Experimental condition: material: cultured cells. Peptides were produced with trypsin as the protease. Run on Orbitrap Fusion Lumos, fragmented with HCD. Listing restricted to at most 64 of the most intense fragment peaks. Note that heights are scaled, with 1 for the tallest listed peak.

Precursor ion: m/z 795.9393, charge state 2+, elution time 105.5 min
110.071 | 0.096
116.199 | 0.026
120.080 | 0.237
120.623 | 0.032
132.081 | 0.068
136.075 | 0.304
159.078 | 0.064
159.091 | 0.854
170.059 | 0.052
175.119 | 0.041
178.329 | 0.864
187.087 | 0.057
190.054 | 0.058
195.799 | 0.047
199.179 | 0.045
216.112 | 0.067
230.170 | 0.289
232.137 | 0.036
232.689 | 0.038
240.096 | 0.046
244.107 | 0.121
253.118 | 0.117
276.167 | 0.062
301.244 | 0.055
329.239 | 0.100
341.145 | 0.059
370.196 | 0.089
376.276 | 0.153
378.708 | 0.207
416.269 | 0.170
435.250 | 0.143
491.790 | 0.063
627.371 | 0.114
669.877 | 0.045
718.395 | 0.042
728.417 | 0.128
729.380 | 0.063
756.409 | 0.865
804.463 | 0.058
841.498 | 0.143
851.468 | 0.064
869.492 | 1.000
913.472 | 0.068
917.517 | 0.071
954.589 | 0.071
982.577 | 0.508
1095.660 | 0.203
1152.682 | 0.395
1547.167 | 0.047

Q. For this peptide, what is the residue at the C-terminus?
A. A, alanine.

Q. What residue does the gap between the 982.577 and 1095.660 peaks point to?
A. The gap is 113.083, which matches leucine or isoleucine (L/I), residue mass 113.084.

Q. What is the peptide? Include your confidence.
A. (tmt)-VSPNELILGWYA
ID confidence: 0.99

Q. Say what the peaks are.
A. 136.075 is imm. Y, 159.091 is imm. W, 216.112 is internal GW-CO, 230.170 is tag ion, 244.107 is internal GW, 253.118 is y2, 301.244 is a1, 329.239 is b1, 341.145 is internal PNE, 416.269 is b2, 627.371 is b4, 728.417 is a5, 756.409 is b5, 841.498 is a6, 869.492 is b6, 982.577 is b7, 1095.660 is b8, 1152.682 is b9

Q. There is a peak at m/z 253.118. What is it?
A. The peak at m/z 253.118 is assigned to y2, which represents the last 2 residues (YA), charge 1+.

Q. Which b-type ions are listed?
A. b1, b2, b4, b5, b6, b7, b8 and b9.